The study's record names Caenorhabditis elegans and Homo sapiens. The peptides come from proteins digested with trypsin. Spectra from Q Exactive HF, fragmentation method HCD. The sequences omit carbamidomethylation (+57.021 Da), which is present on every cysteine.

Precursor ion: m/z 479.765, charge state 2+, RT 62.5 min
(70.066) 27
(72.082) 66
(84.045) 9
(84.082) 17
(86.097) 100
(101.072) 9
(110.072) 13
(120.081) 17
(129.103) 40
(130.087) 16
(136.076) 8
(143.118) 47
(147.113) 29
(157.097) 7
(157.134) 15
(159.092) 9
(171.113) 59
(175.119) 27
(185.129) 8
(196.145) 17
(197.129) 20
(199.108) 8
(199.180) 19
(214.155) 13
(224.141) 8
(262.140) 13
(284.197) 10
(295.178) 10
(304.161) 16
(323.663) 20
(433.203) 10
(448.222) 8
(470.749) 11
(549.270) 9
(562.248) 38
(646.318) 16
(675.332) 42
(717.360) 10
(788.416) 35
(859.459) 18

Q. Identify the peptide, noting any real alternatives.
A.
1. VALLEEER [high]

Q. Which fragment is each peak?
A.
immonium L/I	86.097
immonium V	72.082
b(2)	171.113
a(2)	143.118
y(5)	675.332
y(4)	562.248
y(6)	788.416
y(1)	175.119
y(7)	859.459
y(2)	304.161
int(AL-CO)	157.134
y(3)	433.203
b(3)	284.197
immonium E-H2O	84.045
int(AL)	185.129
Probably mixed in: QLAPTWDK/2 at m/z 479.75, with y(1) 147.113, y(2) 262.140, y(3) 448.222, y(4) 549.270, y(5) 646.318, y(6) 717.360